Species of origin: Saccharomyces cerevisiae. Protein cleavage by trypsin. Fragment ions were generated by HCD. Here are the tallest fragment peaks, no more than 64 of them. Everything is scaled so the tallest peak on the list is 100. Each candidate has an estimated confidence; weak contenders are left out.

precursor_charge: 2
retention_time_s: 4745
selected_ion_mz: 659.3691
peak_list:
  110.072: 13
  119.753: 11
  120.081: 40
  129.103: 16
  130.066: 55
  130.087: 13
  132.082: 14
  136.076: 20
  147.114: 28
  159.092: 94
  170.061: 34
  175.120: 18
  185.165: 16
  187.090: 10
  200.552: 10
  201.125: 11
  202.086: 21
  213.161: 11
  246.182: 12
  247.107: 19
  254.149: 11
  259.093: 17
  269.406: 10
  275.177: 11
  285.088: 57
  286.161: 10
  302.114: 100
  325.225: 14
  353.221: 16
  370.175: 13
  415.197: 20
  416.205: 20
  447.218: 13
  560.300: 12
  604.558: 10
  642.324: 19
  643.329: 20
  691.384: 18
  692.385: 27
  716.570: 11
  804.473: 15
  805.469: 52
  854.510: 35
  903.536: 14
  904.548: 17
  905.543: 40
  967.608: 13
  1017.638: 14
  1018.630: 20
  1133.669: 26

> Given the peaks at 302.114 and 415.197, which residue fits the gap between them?
Gap 113.083: leucine or isoleucine (L/I), residue mass 113.084.

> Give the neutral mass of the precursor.
1316.724 Da, calculated as (m/z − 1.00728) × 2.

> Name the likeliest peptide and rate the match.
WDIVLSNMLVK, probability 99%

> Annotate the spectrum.
129.103: y1-H2O
130.087: y1-NH3
147.114: y1
159.092: W immonium
246.182: y2
302.114: b2
415.197: b3
691.384: y6
804.473: y7
903.536: y8

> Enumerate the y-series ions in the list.
y1, y2, y6, y7 and y8.

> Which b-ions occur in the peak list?
b2 and b3.

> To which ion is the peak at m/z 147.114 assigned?
m/z 147.114 is labelled y1, which refers to the last residue (K), charge 1+.